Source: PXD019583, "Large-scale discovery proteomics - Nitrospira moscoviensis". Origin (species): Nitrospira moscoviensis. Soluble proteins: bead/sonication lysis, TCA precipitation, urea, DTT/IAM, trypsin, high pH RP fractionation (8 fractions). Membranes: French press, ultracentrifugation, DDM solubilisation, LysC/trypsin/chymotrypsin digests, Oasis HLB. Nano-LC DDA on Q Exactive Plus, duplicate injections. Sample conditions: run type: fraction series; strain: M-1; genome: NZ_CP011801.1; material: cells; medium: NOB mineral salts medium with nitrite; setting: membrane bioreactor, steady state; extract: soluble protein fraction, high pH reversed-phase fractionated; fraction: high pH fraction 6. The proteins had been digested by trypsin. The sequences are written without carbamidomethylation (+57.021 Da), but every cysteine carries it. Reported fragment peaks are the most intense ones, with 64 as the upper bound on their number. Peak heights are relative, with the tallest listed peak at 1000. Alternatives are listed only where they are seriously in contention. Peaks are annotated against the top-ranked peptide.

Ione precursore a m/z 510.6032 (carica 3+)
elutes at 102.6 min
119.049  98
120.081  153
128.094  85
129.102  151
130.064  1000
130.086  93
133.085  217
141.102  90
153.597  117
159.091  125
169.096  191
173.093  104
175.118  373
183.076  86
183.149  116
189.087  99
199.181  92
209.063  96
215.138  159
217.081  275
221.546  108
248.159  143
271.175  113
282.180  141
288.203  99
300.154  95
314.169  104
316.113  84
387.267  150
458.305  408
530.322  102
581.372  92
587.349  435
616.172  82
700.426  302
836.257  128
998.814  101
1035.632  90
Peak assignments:
159.091  imm(W)
175.118  y1
189.087  a2
217.081  b2
271.175  y2-17
288.203  y2
300.154  int. EAV
314.169  int. LEA
316.113  int. DEA
387.267  y3
458.305  y4
587.349  y5
700.426  y6
Candidate: TDEAWGGILEAVLR, 99%
PTMs: none
Chemical formula: C68H108N18O22
Calculated monoisotopic mass: 1528.7886 Da
Error: -0.5 ppm
Explained intensity: 41%
Backbone bonds with an ion: 7 of 13
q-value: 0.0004
Precursor neutral mass: 1528.788 Da